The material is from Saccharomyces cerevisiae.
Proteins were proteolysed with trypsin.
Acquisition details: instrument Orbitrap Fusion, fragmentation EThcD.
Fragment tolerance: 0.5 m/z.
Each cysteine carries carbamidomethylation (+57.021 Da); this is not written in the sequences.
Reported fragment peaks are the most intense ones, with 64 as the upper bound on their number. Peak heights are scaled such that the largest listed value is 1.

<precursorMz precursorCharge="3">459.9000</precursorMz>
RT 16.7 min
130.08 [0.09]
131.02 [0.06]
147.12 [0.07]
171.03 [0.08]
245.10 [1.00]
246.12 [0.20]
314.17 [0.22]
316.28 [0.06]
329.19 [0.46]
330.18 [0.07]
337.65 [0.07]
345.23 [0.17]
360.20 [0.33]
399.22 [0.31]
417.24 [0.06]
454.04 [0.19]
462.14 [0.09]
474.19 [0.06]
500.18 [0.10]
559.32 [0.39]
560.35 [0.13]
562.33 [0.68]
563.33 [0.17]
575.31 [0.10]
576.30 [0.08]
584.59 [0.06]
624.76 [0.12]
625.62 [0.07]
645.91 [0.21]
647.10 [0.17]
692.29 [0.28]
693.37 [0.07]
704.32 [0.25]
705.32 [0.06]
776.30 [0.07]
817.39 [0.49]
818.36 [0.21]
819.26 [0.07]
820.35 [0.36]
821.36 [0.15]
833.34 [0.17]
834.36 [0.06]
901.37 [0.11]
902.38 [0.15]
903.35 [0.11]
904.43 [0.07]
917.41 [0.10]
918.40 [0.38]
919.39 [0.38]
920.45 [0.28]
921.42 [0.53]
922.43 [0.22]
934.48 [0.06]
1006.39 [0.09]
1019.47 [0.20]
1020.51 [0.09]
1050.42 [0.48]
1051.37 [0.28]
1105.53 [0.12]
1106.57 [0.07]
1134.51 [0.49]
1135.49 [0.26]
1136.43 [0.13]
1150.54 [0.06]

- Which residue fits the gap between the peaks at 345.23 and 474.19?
  A gap of 128.96 fits glutamate (E), residue mass 129.04.

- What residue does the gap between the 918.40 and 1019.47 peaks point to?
  The gap comes to 101.07. The residue that fits is threonine (T), residue mass 101.05.

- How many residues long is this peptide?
  It contains 12 residues.

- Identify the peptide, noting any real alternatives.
  ARDTTEETEVVK
Match confidence: confident

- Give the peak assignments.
  130.08: y1-NH3, 147.12: y1, 245.10: c2, 329.19: z3, 345.23: y3, 360.20: c3, 417.24: y7^2, 454.04: precursor-H2O^3, 474.19: y4, 559.32: z5, 562.33: c5, 575.31: y5, 624.76: c11^2, 645.91: z11^2, 704.32: y6, 817.39: z7, 820.35: c7, 833.34: y7, 918.40: z8, 921.42: c8, 934.48: y8, 1019.47: z9, 1050.42: c9, 1134.51: z10, 1150.54: y10

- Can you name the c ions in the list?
  c2, c3, c5, c7, c8, c9 and c11.

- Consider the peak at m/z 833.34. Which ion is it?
  At m/z 833.34 the ion is y7, which denotes the last 7 residues (EETEVVK), charge 1+.